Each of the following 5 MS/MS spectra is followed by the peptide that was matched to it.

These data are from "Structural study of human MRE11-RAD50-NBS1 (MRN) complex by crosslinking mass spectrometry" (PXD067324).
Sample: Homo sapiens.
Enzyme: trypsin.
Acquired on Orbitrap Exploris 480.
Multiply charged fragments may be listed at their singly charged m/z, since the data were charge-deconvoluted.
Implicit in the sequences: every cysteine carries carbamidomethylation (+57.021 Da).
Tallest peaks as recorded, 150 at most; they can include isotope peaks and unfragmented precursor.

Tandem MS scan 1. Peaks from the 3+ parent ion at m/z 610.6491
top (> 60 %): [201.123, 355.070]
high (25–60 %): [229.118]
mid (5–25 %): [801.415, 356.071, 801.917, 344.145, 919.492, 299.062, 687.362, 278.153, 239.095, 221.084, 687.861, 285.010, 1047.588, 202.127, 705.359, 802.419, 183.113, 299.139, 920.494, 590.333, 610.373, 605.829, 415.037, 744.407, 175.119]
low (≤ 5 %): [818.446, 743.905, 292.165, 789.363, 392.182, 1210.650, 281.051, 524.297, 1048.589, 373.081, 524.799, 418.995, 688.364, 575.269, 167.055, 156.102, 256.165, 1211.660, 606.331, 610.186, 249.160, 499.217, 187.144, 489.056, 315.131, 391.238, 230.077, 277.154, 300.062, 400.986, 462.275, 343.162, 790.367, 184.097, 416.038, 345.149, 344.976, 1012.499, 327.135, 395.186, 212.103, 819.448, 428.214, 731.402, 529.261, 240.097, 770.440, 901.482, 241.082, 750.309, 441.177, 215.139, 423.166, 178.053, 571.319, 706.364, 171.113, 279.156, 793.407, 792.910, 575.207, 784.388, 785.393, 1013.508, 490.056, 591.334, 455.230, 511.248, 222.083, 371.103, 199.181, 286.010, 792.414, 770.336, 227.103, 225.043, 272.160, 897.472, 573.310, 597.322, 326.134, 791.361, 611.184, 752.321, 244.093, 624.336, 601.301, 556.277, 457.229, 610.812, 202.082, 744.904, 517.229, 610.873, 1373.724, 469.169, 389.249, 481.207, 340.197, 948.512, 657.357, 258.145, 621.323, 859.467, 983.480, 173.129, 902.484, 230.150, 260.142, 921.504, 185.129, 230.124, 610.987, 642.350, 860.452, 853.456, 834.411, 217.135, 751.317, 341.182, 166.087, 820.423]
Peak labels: 278.15 = y2 +MK, 391.24 = y3 +I, 462.28 = y4 +A, 590.33 = y5 +Q, 705.36 = y6 +D, 818.45 = y7 +L, 919.49 = y8 +T, 1047.59 = y9 +K, 524.30 = y9^2, 1210.65 = y10 +Y, 605.83 = y10^2, 1373.72 = y11 +Y, 687.36 = y11^2, 743.91 = y12^2 +I, 801.42 = y13^2 +D, 229.12 = b2 +DL, 344.15 = b3 +D, 457.23 = b4 +I, 1012.50 = b8, 260.14 = y2-H2O, 573.31 = y5-NH3, 901.48 = y8-H2O, 597.32 = y10-NH3^2, 792.41 = y13-H2O^2, 792.91 = y13-NH3^2, 326.13 = b3-H2O, 201.12 = a2, 185.13 = internal-AI, 187.14 = internal-TL-CO, 215.14 = internal-TL, 230.15 = internal-KT, 244.09 = internal-DQ, 249.16 = internal-IY-CO, 277.15 = internal-IY, 292.17 = internal-YK, 299.14 = internal-YY-CO, 315.13 = internal-DQA, 327.14 = internal-YY, 392.18 = internal-DIY, 428.21 = internal-LDQA, 455.23 = internal-YYK, 556.28 = internal-YYKT, 202.13 = a2 M+1, 230.12 = b2 M+1, 279.16 = y2 M+1, 345.15 = b3 M+1, 524.80 = y9^2 M+1, 591.33 = y5 M+1, 606.33 = y10^2 M+1, 687.86 = y11^2 M+1, 688.36 = y11^2 M+2, 706.36 = y6 M+1, 744.41 = y12^2 M+1, 744.90 = y12^2 M+2, 793.41 = y13-NH3^2 M+1, 801.92 = y13^2 M+1, 802.42 = y13^2 M+2, 819.45 = y7 M+1, 902.48 = y8-H2O M+1, 920.49 = y8 M+1, 921.50 = y8 M+2, 1013.51 = b8 M+1, 1048.59 = y9 M+1, 1211.66 = y10 M+1
Best hit: DLDIYYKTLDQAIMK (prob. 99%)
Modifications: none | Molecular formula: C83H132N18O26S | Explained intensity: 58% | Backbone bonds with an ion: 12 of 14 | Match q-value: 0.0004 | Measured neutral mass: 1828.925 Da

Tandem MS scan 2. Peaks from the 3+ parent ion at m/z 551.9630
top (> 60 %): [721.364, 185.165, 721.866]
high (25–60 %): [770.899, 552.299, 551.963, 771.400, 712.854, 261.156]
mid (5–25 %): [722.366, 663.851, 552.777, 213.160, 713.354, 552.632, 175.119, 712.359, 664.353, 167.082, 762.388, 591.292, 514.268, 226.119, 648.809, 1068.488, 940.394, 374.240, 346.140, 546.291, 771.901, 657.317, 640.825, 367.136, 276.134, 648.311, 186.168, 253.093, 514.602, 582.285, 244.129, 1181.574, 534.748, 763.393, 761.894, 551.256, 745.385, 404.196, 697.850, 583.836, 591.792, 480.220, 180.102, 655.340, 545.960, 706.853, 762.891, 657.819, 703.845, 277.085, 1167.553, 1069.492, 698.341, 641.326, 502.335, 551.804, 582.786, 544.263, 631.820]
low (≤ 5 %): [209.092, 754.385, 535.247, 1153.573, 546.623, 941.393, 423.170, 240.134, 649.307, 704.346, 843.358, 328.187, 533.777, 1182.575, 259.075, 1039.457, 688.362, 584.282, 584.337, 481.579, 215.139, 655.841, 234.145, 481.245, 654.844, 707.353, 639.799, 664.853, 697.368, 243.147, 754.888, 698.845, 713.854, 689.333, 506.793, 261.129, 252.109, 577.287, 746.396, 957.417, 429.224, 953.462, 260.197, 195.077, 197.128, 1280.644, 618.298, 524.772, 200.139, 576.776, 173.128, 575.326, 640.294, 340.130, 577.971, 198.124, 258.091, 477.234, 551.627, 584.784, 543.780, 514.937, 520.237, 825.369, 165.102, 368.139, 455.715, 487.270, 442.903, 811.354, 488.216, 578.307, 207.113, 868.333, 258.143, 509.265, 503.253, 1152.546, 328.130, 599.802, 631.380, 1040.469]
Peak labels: 261.16 = y2 +NK, 374.24 = y3 +L, 502.34 = y4 +K, 631.38 = y5 +E, 583.84 = y9^2, 663.85 = y10^2 +C, 442.90 = y10^3, 721.36 = y11^2 +D, 481.25 = y11^3, 770.90 = y12^2 +V, 514.27 = y12^3, 213.16 = b2 +LV, 328.19 = b3 +D, 488.22 = b4 +C, 455.72 = b7^2 +HRE, 1152.55 = b9 +LE, 576.78 = b9^2, 1280.64 = b10 +K, 640.83 = b10^2, 697.37 = b11^2 +L, 754.39 = b12^2 +N, 243.15 = y2-H2O, 244.13 = y2-NH3, 506.79 = y8-NH3^2, 575.33 = y9-NH3^2, 654.84 = y10-H2O^2, 655.34 = y10-NH3^2, 712.36 = y11-H2O^2, 712.85 = y11-NH3^2, 761.89 = y12-H2O^2, 762.39 = y12-NH3^2, 503.25 = b8-H2O^2, 631.82 = b10-H2O^2, 688.36 = b11-H2O^2, 745.39 = b12-H2O^2, 185.17 = a2, 545.96 = prec-H2O^3, 546.29 = prec-NH3^3, 551.96 = prec^3, 240.13 = internal-EK-H2O, 258.14 = internal-EK, 186.17 = a2 M+1, 481.58 = y11^3 M+1, 514.60 = y12^3 M+1, 514.94 = y12^3 M+2, 546.62 = prec-NH3^3 M+1, 552.30 = prec^3 M+1, 552.63 = prec^3 M+2, 584.34 = y9^2 M+1, 641.33 = b10^2 M+1, 655.84 = y10-NH3^2 M+1, 664.35 = y10^2 M+1, 664.85 = y10^2 M+2, 713.35 = y11-NH3^2 M+1, 713.85 = y11-NH3^2 M+2, 721.87 = y11^2 M+1, 722.37 = y11^2 M+2, 754.89 = b12^2 M+1, 762.89 = y12-NH3^2 M+1, 763.39 = y12-NH3^2 M+2, 771.40 = y12^2 M+1, 771.90 = y12^2 M+2
Best hit: LVDCHRELEKLNK (prob. 98%)
Modifications: only the fixed ones | Molecular formula: C70H120N22O22S | Explained intensity: 65% | Backbone bonds with an ion: 10 of 12 | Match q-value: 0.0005 | Measured neutral mass: 1652.867 Da

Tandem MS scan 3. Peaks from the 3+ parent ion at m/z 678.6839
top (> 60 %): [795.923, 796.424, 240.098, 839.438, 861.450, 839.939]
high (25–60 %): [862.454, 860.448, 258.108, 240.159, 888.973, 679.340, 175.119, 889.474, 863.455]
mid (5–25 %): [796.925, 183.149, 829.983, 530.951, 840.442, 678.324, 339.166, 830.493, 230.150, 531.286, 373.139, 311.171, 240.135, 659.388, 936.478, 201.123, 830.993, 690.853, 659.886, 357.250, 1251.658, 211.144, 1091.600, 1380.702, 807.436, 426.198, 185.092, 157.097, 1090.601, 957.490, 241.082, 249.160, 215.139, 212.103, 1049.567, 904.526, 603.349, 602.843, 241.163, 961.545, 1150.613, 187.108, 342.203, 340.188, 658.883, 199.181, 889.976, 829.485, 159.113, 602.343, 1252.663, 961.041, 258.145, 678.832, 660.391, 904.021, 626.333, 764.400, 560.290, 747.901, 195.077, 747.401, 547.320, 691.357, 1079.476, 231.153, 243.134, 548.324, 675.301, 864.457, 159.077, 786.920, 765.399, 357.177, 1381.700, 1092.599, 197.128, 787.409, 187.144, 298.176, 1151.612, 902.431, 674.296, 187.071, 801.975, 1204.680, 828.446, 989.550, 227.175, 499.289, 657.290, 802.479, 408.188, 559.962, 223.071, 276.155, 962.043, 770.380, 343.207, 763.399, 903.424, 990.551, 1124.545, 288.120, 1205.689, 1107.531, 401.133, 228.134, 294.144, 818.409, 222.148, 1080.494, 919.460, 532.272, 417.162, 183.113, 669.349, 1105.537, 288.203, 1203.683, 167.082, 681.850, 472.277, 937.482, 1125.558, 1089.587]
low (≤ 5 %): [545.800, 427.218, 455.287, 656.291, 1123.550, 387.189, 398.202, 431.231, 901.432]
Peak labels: 276.16 = y2 +EK, 532.27 = y4 +QQ, 807.44 = y6 +KF, 936.48 = y7 +E, 1049.57 = y8 +L, 1150.61 = y9 +T, 1251.66 = y10 +T, 626.33 = y10^2, 1380.70 = y11 +E, 690.85 = y11^2, 747.40 = y12^2 +L, 795.92 = y13^2 +P, 839.44 = y14^2 +S, 559.96 = y14^3, 888.97 = y15^2 +V, 258.11 = b2 +EQ, 357.18 = b3 +V, 258.15 = y2-H2O, 387.19 = y3-NH3, 919.46 = y7-NH3, 681.85 = y11-H2O^2, 786.92 = y13-H2O^2, 787.41 = y13-NH3^2, 240.10 = b2-H2O, 241.08 = b2-NH3, 339.17 = b3-H2O, 426.20 = b4-H2O, 669.35 = b12-H2O^2, 298.18 = internal-SPL, 340.19 = internal-PLE, 427.22 = internal-SPLE, 472.28 = internal-TLEK, 691.36 = y11^2 M+1, 747.90 = y12^2 M+1, 796.42 = y13^2 M+1, 796.93 = y13^2 M+2, 839.94 = y14^2 M+1, 840.44 = y14^2 M+2, 889.47 = y15^2 M+1, 889.98 = y15^2 M+2, 937.48 = y7 M+1, 1151.61 = y9 M+1, 1252.66 = y10 M+1, 1381.70 = y11 M+1
Best hit: EQVSPLETTLEKFQQEK (prob. 99%)
Modifications: none | Molecular formula: C89H144N22O32 | Explained intensity: 41% | Backbone bonds with an ion: 12 of 16 | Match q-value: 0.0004 | Measured neutral mass: 2033.030 Da

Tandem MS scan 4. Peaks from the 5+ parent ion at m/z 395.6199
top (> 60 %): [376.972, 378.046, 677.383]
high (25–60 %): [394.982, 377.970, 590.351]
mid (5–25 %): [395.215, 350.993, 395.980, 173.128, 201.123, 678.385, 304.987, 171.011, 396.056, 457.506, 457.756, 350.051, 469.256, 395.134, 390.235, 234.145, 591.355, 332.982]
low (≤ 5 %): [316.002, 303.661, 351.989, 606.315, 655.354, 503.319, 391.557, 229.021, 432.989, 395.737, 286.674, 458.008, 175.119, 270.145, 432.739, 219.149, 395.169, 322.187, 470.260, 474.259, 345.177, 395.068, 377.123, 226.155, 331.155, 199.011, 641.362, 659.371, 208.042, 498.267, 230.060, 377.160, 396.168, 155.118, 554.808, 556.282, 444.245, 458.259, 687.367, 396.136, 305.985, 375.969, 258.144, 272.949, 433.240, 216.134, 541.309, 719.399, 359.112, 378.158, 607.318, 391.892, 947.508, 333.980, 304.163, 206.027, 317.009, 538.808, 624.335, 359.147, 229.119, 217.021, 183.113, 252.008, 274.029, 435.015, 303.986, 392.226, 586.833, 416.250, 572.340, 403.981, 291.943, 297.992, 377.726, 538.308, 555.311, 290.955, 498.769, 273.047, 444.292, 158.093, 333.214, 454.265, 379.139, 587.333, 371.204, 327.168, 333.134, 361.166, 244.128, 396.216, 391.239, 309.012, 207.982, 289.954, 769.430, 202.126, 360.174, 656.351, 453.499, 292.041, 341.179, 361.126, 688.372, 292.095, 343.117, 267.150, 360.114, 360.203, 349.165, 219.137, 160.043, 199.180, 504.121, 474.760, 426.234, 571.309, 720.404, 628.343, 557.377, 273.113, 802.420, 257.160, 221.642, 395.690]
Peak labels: 175.12 = y1 +R, 322.19 = y2 +F, 469.26 = y3 +F, 606.32 = y4 +H, 303.66 = y4^2, 719.40 = y5 +I, 360.20 = y5^2, 947.51 = y7 +DI, 474.26 = y7^2, 538.31 = y8^2 +K, 586.83 = y9^2 +P, 391.56 = y9^3, 802.42 = b7, 628.34 = b11^2, 158.09 = y1-NH3, 219.15 = a2, 304.16 = y4^2 M+1, 391.89 = y9^3 M+1, 392.23 = y9^3 M+2, 470.26 = y3 M+1, 474.76 = y7^2 M+1, 538.81 = y8^2 M+1, 587.33 = y9^2 M+1, 607.32 = y4 M+1, 720.40 = y5 M+1
Best hit: FVDRVANPKDIIHFFR (prob. 90%)
Modifications: none | Molecular formula: C93H140N26O22 | Explained intensity: 7% | Backbone bonds with an ion: 8 of 15 | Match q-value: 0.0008 | Measured neutral mass: 1973.063 Da

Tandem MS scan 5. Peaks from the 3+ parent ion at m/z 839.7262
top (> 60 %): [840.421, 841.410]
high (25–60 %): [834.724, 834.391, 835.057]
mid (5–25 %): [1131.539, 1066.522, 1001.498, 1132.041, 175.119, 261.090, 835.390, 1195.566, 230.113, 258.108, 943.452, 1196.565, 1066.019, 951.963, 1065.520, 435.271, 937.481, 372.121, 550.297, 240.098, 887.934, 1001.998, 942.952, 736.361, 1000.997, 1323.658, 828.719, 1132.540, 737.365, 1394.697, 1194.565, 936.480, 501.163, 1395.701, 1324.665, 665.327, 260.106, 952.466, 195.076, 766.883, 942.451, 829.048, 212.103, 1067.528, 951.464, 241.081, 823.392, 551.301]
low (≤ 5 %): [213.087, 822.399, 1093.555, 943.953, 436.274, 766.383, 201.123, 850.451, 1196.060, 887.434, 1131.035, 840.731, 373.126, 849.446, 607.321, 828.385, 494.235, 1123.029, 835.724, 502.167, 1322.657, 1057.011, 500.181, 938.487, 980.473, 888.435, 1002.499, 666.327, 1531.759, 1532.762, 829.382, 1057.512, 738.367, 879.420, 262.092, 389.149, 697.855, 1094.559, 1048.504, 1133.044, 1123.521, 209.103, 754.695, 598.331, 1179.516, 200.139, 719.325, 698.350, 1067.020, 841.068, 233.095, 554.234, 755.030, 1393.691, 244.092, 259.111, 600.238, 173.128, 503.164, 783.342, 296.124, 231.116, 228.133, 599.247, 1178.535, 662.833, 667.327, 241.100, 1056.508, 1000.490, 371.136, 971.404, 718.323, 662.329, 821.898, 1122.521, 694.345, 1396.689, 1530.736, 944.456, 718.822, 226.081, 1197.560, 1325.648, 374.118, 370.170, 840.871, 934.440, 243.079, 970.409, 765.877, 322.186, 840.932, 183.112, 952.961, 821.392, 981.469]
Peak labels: 175.12 = y1 +R, 322.19 = y2 +F, 435.27 = y3 +L, 550.30 = y4 +D, 665.33 = y5 +D, 736.36 = y6 +A, 849.45 = y7 +L, 936.48 = y8 +S, 1065.52 = y9 +E, 1194.57 = y10 +E, 1322.66 = y11 +K, 1393.69 = y12 +A, 765.88 = y13^2 +H, 1000.49 = y17^2, 258.11 = b2 +QE, 389.15 = b3 +M, 821.39 = y14-NH3^2, 942.45 = y16-NH3^2, 1056.51 = y18-NH3^2, 240.10 = b2-H2O, 241.08 = b2-NH3, 371.14 = b3-H2O, 372.12 = b3-NH3, 500.18 = b4-H2O, 501.16 = b4-NH3, 599.25 = b5-H2O, 600.24 = b5-NH3, 554.23 = b9-NH3^2, 718.32 = b12-NH3^2, 230.11 = a2, 231.12 = a2 M+1, 241.10 = b2-H2O M+1, 259.11 = b2 M+1, 373.13 = b3-NH3 M+1, 436.27 = y3 M+1, 502.17 = b4-NH3 M+1, 551.30 = y4 M+1, 666.33 = y5 M+1, 667.33 = y5 M+2, 718.82 = b12-NH3^2 M+1, 719.33 = b12-NH3^2 M+2, 737.37 = y6 M+1, 738.37 = y6 M+2, 821.90 = y14-NH3^2 M+1, 850.45 = y7 M+1, 942.95 = y16-NH3^2 M+1, 943.45 = y16-NH3^2 M+2, 943.95 = y16-NH3^2 M+3, 1057.01 = y18-NH3^2 M+1, 1057.51 = y18-NH3^2 M+2
Best hit: QEMEVQNQHAKEESLADDLFR (prob. 99%)
Modifications: none | Molecular formula: C105H165N31O39S | Explained intensity: 24% | Backbone bonds with an ion: 16 of 20 | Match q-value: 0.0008 | Measured neutral mass: 2516.157 Da